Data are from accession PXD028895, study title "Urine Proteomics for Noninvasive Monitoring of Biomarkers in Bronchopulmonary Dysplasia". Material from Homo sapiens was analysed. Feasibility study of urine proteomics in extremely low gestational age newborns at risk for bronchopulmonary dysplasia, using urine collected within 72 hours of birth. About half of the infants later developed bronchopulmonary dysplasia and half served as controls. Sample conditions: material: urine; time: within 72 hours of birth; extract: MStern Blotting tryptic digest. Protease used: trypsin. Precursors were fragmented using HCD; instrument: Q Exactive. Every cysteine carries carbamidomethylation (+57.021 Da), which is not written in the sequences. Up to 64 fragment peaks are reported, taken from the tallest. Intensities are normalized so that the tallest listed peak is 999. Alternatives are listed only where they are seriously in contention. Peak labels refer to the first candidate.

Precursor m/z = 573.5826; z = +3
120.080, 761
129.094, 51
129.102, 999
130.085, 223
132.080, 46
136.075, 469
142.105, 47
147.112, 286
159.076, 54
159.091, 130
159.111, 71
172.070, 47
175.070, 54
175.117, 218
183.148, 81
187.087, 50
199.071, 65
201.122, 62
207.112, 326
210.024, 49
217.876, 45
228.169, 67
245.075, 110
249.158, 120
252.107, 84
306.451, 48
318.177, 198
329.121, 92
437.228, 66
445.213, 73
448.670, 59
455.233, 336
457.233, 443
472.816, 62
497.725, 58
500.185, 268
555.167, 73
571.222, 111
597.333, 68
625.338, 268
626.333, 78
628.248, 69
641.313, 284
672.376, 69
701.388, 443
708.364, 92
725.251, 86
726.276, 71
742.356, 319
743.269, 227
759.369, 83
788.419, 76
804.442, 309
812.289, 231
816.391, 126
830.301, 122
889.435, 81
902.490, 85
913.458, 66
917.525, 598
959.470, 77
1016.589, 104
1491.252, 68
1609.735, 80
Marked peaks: 120.080 [imm F], 129.102 [y1-H2O], 130.085 [y1-NH3], 136.075 [imm Y], 147.112 [y1], 159.091 [imm W], 172.070 [internal GN], 252.107 [internal HN], 318.177 [y3], 329.121 [b2], 445.213 [y7++], 455.233 [y4], 500.185 [b4], 571.222 [b5], 628.248 [b6], 641.313 [y5], 725.251 [b7-H2O], 742.356 [y6], 743.269 [b7], 812.289 [b8-H2O], 830.301 [b8], 889.435 [y7]
Peptide candidates: {"[Formyl]-YHGNAGDSFTWHNGK": "85%", "something else": "15%"}
Mods: formylation on the N-terminus
Molecular formula: C76H99N23O24
Calculated monoisotopic mass: 1717.7233 Da
Precursor mass error: +1.5 ppm
Backbone bonds with an ion: 11 of 14
From protein: Angiopoietin-related protein 2 (ANGPTL2, Q9UKU9)
Protein's organism: Homo sapiens
Observed mass: 1717.726 Da